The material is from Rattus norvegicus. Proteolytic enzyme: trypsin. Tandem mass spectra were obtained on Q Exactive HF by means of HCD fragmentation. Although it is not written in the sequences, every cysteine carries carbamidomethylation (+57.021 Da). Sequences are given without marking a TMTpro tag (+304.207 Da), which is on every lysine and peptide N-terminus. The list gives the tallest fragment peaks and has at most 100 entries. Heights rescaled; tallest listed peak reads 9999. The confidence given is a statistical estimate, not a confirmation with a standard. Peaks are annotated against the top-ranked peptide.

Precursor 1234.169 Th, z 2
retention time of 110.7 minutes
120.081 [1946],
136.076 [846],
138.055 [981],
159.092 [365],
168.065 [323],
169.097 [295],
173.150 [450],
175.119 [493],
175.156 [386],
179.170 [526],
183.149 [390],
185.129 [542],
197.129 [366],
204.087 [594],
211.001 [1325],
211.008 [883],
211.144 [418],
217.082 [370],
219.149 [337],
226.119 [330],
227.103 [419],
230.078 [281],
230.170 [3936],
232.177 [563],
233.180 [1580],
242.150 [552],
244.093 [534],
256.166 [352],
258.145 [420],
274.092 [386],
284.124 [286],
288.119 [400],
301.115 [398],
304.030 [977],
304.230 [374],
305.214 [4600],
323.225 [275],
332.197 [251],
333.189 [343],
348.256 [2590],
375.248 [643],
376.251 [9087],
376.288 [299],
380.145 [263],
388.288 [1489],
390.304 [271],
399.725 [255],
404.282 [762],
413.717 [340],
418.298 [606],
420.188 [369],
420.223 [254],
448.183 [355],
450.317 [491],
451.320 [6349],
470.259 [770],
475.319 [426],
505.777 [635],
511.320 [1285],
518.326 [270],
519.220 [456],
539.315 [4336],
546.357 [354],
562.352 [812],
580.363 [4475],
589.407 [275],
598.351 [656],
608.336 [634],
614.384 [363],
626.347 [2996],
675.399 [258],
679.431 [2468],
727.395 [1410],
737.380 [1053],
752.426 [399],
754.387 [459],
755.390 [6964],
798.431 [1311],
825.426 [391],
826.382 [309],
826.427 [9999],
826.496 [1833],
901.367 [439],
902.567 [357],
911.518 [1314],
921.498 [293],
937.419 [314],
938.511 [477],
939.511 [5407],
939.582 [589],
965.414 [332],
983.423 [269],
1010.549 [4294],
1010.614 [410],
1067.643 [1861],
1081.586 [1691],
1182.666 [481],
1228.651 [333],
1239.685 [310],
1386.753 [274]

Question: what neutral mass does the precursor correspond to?
Neutral mass: 2466.323 Da; formula: (m/z − 1.00728) × 2.

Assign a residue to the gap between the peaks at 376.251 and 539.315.
A gap of 163.064 fits tyrosine (Y), residue mass 163.063.

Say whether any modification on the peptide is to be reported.
Yes. The peptide carries the following: deamidation on N11.

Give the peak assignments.
451.320 [y1] | 580.363 [y2] | 679.431 [y3] | 826.496 [y4] | 939.582 [y5] | 1010.614 [y6] | 1067.643 [y7] | 1182.666 [y8] | 1239.685 [y9] | 1386.753 [y10] | 921.498 [y15++] | 376.251 [b1] | 539.315 [b2] | 626.347 [b3] | 755.390 [b4] | 826.427 [b5] | 939.511 [b6] | 1010.549 [b7] | 1081.586 [b8] | 1228.651 [b9] | 562.352 [y2-H2O] | 608.336 [b3-H2O] | 737.380 [b4-H2O] | 348.256 [a1] | 511.320 [a2] | 598.351 [a3] | 727.395 [a4] | 798.431 [a5] | 911.518 [a6] | 185.129 [int AL] | 217.082 [int SE] | 230.078 [int GN(+0.98)G] | 242.150 [int GAL] | 244.093 [int N(+0.98)GA] | 256.166 [int ALA] | 288.119 [int SEA] | 301.115 [int GN(+0.98)GA] | 332.197 [int ALF] | 380.145 [int YSE] | 120.081 [immonium F] | 136.076 [immonium Y] | 305.214 [whole tag]

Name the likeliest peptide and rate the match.
#1 AYSEALAAFGN(+0.98)GALFVEK (99%)

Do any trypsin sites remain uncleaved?
Count: 0.

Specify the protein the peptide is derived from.
Pyruvate carboxylase, mitochondrial (Pc, P52873), residues 220 to 237.

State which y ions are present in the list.
y1, y2, y3, y4, y5, y6, y7, y8, y9, y10 and y15.